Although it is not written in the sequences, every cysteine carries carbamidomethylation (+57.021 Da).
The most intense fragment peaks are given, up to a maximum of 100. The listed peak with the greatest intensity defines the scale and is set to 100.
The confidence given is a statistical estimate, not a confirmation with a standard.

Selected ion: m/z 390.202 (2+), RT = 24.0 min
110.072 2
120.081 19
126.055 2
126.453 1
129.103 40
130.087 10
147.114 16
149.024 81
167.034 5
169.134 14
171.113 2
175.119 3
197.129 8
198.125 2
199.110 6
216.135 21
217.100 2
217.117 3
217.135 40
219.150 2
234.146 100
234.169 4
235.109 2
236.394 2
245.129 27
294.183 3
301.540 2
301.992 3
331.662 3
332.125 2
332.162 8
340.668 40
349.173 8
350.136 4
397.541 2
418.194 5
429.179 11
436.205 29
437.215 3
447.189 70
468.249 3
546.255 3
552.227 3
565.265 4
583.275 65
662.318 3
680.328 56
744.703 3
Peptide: VPFSDSK
Estimated confidence: confident, 99%
Modified residues: none | Elemental formula: C35H54N8O12 | Cleavages seen: 6 of 6 | Protein match: Protein-arginine deiminase type-1 (PADI1, Q9ULC6) | Position in protein: 203-209 | Taxon: Homo sapiens | Observed mass: 778.389 Da
Fragment matches:
* 147.114 = y1
* 234.146 = y2
* 349.173 = y3
* 436.205 = y4
* 583.275 = y5
* 680.328 = y6
* 340.668 = y6++
* 197.129 = b2
* 546.255 = b5
* 129.103 = y1-H2O
* 130.087 = y1-NH3
* 216.135 = y2-H2O
* 217.117 = y2-NH3
* 418.194 = y4-H2O
* 565.265 = y5-H2O
* 662.318 = y6-H2O
* 331.662 = y6-H2O++
* 169.134 = a2
* 217.100 = internal FS-H2O
* 217.135 = internal PF-CO
* 235.109 = internal FS
* 245.129 = internal PF
* 332.125 = internal FSD-H2O
* 332.162 = internal PFS
* 350.136 = internal FSD
* 447.189 = internal PFSD
* 120.081 = immonium F

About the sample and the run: Organism of origin: Homo sapiens. Precursors were fragmented using HCD.